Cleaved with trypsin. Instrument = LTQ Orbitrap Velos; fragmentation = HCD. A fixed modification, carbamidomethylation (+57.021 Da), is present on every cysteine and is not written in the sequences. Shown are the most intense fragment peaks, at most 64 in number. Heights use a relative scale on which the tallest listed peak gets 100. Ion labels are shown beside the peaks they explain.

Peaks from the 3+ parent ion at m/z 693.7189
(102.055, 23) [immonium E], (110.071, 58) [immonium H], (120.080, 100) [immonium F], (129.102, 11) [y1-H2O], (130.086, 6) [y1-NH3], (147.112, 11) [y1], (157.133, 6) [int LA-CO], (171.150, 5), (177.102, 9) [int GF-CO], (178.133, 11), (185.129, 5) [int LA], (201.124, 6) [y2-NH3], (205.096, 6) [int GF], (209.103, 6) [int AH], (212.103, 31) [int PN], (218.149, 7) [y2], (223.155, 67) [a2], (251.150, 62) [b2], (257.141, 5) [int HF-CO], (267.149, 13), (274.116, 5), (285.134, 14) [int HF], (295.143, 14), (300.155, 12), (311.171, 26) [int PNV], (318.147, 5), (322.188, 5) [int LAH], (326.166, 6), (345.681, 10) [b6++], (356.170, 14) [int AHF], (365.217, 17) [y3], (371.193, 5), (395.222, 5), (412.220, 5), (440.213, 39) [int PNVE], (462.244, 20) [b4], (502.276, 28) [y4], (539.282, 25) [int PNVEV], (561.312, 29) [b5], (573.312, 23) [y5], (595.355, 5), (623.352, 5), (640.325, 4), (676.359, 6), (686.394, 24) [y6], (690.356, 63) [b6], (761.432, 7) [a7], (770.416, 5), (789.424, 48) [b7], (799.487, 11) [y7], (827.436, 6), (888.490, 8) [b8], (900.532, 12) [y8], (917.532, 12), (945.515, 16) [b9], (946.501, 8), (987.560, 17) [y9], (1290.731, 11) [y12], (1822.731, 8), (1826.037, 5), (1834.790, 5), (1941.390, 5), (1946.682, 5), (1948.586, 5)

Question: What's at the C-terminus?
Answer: Lysine, i.e. K.

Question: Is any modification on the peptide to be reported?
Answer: No reportable modification.

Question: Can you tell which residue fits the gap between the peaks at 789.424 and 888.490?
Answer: That is a gap of 99.066, so it matches valine (V) (residue mass 99.068).

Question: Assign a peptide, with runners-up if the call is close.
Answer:
- HLPNVEVVGFSTLLAHFAK (prob. 99%)

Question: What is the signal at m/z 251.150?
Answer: m/z 251.150: b2, the first 2 residues (HL), charge 1+.